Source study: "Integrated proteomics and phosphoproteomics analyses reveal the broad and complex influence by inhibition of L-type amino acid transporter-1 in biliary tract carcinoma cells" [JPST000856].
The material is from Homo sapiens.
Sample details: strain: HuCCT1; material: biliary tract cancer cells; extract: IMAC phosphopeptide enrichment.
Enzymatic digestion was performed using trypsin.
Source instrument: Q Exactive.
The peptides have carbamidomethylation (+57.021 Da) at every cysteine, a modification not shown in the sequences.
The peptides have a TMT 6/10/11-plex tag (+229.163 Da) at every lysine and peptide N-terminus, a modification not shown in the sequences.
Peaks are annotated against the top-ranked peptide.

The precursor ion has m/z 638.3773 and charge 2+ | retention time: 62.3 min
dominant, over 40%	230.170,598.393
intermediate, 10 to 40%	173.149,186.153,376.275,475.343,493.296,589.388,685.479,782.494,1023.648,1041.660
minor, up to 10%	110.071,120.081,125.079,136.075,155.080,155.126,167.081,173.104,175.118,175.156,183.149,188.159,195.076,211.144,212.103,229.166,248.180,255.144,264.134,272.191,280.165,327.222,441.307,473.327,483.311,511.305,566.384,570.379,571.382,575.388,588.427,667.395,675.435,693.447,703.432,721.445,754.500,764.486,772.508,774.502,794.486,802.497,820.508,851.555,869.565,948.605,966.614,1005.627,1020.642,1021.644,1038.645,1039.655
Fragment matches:
ion	m/z
y1	376.275
y2	475.343
y3	588.427
y4	685.479
b1	327.222
y5-H3PO4	754.500
y6-H3PO4	851.555
b3-H3PO4	493.296
b5-H3PO4	703.432
b6-H3PO4	802.497
parent-H3PO4²⁺	589.388
whole tag	230.170
Proposed sequence: PPS[Phospho]PLVK (prob. 99%)
Modifications: phosphorylation on S3 | Chemical formula: C51[13C]8H101N10[15N]2O16P | Bonds covered: 5 of 6 | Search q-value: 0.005 | From protein: Cell division cycle-associated protein 3 (CDCA3, Q99618) | Residues: 85-91 | Species: Homo sapiens | Measured neutral mass: 1274.740 Da | Termini: one end was not made by the enzyme